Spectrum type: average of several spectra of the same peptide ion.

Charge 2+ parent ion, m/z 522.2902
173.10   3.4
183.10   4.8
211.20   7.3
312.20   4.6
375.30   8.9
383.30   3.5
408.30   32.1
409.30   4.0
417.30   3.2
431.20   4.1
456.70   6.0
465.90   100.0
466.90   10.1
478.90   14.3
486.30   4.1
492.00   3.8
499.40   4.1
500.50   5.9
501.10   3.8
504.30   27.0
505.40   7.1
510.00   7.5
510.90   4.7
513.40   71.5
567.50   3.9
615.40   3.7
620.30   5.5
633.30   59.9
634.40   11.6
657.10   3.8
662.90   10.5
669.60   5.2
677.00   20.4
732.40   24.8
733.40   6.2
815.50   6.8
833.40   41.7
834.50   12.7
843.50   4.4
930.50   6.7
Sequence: LPTVEESLR, 99%
Modified residues: none; Molecular formula: C45H78N12O16; Monoisotopic mass: 1042.5659 Da; Intensity explained: 78%; Backbone bonds with an ion: 6 of 8; Protein's organism: Schizosaccharomyces pombe; Residues the ladder does not order: S7-R9
Peak identities: 465.90 = y8²⁺ | 513.40 = precursor-H2O²⁺ | 633.30 = y5 | 833.40 = y7 | 408.30 = y7-H2O²⁺ | 504.30 = y4 | 732.40 = y6 | 834.50 = y7 13C | 634.40 = y5 13C | 375.30 = y3 | 211.20 = b2 | 505.40 = y4 13C | 815.50 = y7-H2O | 930.50 = y8 | 733.40 = y6 13C | 183.10 = a2 | 312.20 = b3 | 486.30 = y4-H2O | 615.40 = y5-H2O | 383.30 = a4 | 417.30 = y7²⁺

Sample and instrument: Origin (species): Schizosaccharomyces pombe. The experiment used CID for fragmentation. Fragment tolerance: 0.5 m/z.